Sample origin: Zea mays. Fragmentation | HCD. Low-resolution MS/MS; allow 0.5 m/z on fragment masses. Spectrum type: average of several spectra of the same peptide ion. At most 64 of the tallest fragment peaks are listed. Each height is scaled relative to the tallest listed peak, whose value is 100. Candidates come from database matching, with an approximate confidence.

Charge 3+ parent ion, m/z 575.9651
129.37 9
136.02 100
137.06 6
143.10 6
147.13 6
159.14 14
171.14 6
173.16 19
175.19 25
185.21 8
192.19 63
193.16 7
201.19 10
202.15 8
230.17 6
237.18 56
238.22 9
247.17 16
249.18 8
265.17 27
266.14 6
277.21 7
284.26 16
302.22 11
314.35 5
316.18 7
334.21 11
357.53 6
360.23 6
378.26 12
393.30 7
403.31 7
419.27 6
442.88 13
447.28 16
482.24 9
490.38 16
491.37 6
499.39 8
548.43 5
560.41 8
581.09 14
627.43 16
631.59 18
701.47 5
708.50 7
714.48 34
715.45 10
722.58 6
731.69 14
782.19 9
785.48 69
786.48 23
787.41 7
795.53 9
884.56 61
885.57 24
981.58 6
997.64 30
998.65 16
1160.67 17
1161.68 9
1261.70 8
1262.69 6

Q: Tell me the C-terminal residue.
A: The residue is arginine (R).

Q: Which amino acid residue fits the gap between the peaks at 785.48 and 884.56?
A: The residue matching the gap of 99.08 is valine (V), residue mass 99.07.

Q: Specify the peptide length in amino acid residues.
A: Residue count: 15.

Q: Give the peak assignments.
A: {"Imm-Y": 136.02, "y1": 175.19, "a2": 237.18, "b2-H2O": 247.17, "b2": 265.17, "y5++": 314.35, "b3-H2O": 334.21, "y7++": 393.30, "y3": 403.31, "y8++": 442.88, "b4-H2O": 447.28, "y4": 490.38, "y4 M+1": 491.37, "y9++": 499.39, "b5-H2O": 548.43, "y10++": 581.09, "y5": 627.43, "y11++": 631.59, "a6": 701.47, "y6": 714.48, "y6 M+1": 715.45, "y13-H2O++": 722.58, "y13++": 731.69, "y14++": 782.19, "y7": 785.48, "y7 M+1": 786.48, "y8": 884.56, "y8 M+1": 885.57, "y9": 997.64, "y9 M+1": 998.65, "y10": 1160.67, "y10 M+1": 1161.68, "y11": 1261.70, "y11 M+1": 1262.69}

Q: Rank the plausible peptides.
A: YTSLTYLVASHSLDR
ID confidence: secure, 99%
Alternatives: none in contention